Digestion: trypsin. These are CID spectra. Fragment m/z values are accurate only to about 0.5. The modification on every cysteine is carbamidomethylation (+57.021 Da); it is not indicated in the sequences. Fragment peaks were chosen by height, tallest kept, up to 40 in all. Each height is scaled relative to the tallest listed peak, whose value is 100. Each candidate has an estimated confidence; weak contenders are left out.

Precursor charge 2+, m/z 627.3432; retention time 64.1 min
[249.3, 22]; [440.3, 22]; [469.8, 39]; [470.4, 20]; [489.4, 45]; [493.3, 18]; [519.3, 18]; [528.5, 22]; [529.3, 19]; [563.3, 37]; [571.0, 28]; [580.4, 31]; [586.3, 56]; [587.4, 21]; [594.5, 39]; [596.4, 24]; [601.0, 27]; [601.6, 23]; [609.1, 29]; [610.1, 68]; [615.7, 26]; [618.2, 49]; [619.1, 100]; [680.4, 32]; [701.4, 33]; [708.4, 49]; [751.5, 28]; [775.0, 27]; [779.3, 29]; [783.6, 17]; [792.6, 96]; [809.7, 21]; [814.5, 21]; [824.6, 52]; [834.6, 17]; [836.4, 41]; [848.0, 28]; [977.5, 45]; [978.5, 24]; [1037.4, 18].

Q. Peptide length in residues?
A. The peptide is 10 residues long.

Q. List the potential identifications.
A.
- LYYIDPVKDK - firm

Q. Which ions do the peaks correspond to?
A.
ion	m/z
a2	249.3
b3	440.3
y4 or y8^2+	489.4
y9^2+	571.0
y5	586.3
y5 iso1	587.4
parent-H2O^2+	618.2
y6	701.4
y7	814.5
y8	977.5
y8 iso1	978.5

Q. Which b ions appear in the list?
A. b3.

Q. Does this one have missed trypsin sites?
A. 1, after K8.

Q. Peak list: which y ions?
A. y5, y6, y7, y8 and y9.